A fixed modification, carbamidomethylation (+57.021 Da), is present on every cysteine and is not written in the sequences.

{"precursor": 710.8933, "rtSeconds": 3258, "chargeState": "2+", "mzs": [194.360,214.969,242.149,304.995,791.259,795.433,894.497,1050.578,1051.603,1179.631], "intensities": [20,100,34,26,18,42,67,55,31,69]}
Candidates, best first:
- IQEGVVSLGLYSR: 0.90
Modifications: none
Formula: C63H105N17O20
Error: -0.1 ppm
Matched intensity: 58%
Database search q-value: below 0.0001
Source protein: Biotin-dependent acetyl-/propionyl-coenzyme A carboxylase beta5 subunit (accD5, P9WQH7)
Residues: 157-169
Taxon: Mycobacterium tuberculosis
Order not fixed by the main ion series: I1-Q2, G4-V5, S7-R13
Peaks accounted for:
ion	m/z
b2	242.149
y7	795.433
y8	894.497
y10	1050.578
y11	1179.631

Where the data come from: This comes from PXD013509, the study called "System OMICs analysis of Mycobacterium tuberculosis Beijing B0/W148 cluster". This one is from Mycobacterium tuberculosis. Sample details: material: cells; medium: Middlebrook 7H9 with OADC; extract: whole-cell lysate, in-gel trypsin digest. Proteins were digested with trypsin. Data were collected on Q Exactive.